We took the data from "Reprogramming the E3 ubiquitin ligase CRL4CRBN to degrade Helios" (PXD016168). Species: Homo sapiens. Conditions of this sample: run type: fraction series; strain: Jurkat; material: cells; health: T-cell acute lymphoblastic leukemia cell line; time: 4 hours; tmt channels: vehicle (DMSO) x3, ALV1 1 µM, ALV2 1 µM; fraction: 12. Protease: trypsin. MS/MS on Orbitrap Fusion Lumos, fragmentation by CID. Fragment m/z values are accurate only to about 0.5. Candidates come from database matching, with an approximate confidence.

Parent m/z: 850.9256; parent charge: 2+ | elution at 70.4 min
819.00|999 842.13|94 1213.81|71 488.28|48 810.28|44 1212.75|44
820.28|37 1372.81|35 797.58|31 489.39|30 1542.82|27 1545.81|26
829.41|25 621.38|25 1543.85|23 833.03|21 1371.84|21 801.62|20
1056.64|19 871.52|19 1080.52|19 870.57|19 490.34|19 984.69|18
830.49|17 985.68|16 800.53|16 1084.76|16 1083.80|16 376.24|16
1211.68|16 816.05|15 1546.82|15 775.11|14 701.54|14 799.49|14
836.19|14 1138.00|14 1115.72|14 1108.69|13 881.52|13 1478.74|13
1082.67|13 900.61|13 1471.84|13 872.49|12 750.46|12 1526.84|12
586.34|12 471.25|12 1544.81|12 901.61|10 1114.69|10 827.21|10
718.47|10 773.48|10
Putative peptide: (+229.16)-SM(+15.99)ENIMEMNK(+229.16) (90%)
PTMs: a TMT 6/10/11-plex tag on the N-terminus, oxidation on M2 and a TMT 6/10/11-plex tag on K10 | Chemical formula: C64[13C]8H123N15[15N]2O23S3 | Precursor error: +1.0 ppm | Matched intensity: 7% | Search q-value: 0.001
Identified fragments: 621.38 y3+ | 820.28 b5+ | 842.13 precursor-H2O++